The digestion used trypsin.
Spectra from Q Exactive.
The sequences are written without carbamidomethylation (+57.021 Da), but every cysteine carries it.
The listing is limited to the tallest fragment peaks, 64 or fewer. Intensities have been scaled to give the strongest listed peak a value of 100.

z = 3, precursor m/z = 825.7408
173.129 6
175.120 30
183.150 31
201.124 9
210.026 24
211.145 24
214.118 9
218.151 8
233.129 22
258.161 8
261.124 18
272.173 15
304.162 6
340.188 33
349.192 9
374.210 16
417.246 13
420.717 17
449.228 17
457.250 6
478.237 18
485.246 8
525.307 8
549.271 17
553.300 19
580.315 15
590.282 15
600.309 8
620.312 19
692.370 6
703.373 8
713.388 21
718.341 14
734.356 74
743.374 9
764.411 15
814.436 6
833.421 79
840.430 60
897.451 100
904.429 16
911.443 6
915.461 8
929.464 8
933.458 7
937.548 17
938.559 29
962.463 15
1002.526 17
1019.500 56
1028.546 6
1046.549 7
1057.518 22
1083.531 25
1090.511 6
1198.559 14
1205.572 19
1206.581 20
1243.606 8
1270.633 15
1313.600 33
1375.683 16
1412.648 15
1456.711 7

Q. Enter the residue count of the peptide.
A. 22 residues in total.

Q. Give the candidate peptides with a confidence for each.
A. GGVPIEPYLTDQWWVNAAEMAK
Confidence in the match: 0.99
Other candidates: none in contention

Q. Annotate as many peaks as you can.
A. 218.151 [y2]; 349.192 [y3]; 478.237 [y4]; 549.271 [y5]; 620.312 [y6]; 734.356 [y7]; 833.421 [y8]; 1019.500 [y9]; 1205.572 [y10]; 214.118 [b3]; 553.300 [b6]; 1270.633 [b12]; 1456.711 [b13]; 201.124 [y2-NH3]; 904.429 [y15-H2O^2]; 525.307 [a6]; 340.188 [internal-PIE]; 374.210 [internal-PYL]; 590.282 [internal-PYLTD]; 600.309 [internal-PIEPY]; 713.388 [internal-PIEPYL]; 718.341 [internal-PYLTDQ]; 1206.581 [y10+i]

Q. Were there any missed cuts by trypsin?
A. None were missed.

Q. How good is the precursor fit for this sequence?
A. Compared with the calculated m/z (825.7386), the error amounts to +2.6 ppm.